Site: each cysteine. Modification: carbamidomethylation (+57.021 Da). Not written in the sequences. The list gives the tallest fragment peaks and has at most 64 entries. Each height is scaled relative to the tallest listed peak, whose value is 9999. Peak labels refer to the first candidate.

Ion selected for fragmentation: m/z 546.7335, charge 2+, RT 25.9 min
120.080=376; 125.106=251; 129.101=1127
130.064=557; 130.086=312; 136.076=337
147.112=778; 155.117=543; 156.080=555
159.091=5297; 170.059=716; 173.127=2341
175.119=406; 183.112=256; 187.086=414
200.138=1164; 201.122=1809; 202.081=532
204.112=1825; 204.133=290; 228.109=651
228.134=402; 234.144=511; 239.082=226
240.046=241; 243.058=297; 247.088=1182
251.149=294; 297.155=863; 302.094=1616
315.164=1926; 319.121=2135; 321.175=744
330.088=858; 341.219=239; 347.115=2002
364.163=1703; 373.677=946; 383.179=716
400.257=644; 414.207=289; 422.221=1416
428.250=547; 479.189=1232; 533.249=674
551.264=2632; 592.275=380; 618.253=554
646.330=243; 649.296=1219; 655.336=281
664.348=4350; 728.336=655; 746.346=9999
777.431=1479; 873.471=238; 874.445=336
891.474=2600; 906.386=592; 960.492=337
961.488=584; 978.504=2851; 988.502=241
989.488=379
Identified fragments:
* 129.101 = y1-18
* 130.086 = y1-17
* 147.112 = y1
* 159.091 = immonium W
* 204.133 = y2
* 319.121 = a2
* 347.115 = b2
* 364.163 = y3
* 373.677 = y7^2
* 479.189 = y4
* 592.275 = y5
* 649.296 = y6
* 728.336 = y7-18
* 746.346 = y7
Candidate peptides:
* WCPGIDCGK (99%)
Modifications: only the fixed ones
Formula: C46H69N13O14S2
Monoisotopic mass: 1091.4528 Da
Error: -0.4 ppm
Matched intensity: 39%
Bonds covered: 7 of 8
Precursor neutral mass: 1091.452 Da

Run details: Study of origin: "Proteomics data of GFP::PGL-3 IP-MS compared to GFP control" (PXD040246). This sample is of Caenorhabditis elegans origin. Enzymatic digestion was performed using trypsin. Instrument used: Orbitrap Exploris 480. Fragmentation used: HCD.